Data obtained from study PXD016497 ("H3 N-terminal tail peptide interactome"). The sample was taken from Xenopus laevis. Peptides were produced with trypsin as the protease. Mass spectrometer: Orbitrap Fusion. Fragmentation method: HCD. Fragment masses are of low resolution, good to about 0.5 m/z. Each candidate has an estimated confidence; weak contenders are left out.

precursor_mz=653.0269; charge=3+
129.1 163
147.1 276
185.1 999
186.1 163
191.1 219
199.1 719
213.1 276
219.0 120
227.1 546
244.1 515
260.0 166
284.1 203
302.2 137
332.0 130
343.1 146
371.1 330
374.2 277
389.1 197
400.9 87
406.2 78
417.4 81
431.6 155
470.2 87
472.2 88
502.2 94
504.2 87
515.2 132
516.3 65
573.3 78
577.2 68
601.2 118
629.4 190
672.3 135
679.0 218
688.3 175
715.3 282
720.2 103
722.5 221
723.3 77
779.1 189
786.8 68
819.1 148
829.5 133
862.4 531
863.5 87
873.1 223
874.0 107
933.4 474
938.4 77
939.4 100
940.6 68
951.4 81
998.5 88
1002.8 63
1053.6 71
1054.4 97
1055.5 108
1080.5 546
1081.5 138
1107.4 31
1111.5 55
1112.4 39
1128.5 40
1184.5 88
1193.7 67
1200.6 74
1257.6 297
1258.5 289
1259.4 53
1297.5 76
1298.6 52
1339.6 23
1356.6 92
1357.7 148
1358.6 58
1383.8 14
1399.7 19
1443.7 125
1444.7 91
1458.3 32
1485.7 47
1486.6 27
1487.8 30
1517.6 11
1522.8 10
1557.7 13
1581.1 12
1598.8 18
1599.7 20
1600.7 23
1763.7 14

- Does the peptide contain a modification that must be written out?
  No, none.

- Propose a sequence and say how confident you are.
  VISTLSVGFDHLALDEIK
How sure: 99%

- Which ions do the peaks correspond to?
  a2 at 185.1, y3-H2O at 371.1, y11 at 1257.6, y11 isotope at 1258.5, y1 at 147.1, b2 at 213.1, y16++ at 873.1, y13++ at 722.5, y12++ at 679.0, y3 at 389.1, y11++ at 629.4, y14++ at 779.1, y6 at 688.3, y2 at 260.0, y1-H2O at 129.1, y15++ at 829.5, y13 at 1443.7, b6 or y10++ at 601.2, y12 at 1356.6, y13 isotope at 1444.7, y10+++ at 400.9, y8++ at 470.2, y4 at 504.2, a6 at 573.3, y8 at 938.4, y10 at 1200.6, y9 at 1053.6, y12-NH3 at 1339.6

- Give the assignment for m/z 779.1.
  The annotation at m/z 779.1 is y14++, which stands for the last 14 residues (LSVGFDHLALDEIK), charge 2+.

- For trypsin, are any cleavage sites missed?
  No.